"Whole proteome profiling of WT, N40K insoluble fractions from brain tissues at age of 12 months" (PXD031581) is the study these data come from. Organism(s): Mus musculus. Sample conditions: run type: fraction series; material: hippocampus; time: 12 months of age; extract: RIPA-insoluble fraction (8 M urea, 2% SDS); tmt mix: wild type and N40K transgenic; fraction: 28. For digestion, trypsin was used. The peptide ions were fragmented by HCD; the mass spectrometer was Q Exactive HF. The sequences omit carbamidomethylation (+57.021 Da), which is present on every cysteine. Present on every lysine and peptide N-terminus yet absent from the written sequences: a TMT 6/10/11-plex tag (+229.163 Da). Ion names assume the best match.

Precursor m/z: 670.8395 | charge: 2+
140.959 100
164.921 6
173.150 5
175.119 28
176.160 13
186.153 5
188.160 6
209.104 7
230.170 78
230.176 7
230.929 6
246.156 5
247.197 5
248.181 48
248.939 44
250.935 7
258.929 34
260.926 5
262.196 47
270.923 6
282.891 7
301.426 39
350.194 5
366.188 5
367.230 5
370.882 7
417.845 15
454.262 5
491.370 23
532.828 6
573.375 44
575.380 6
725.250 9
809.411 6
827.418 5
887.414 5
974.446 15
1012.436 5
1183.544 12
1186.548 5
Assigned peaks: y_1+ at 175.119 | cleaved tag at 230.170 | y_2+ at 246.156 | y_3-NH3+ at 366.188 | b_1+ at 367.230 | b_2+ at 454.262 | b_6-H2O+ at 809.411 | b_6+ at 827.418 | y_8+ at 887.414 | y_9+ at 974.446
Proposed peptide: HSANTSMHAR
P(correct): 0.90
Chemical formula: C51[13C]4H90N19[15N]O17S
Theoretical neutral mass: 1339.6618 Da
Mass error: +2.0 ppm
Bond coverage: 5 of 9
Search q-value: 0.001
From protein: Rho GTPase-activating protein 33 (Arhgap33, Q80YF9)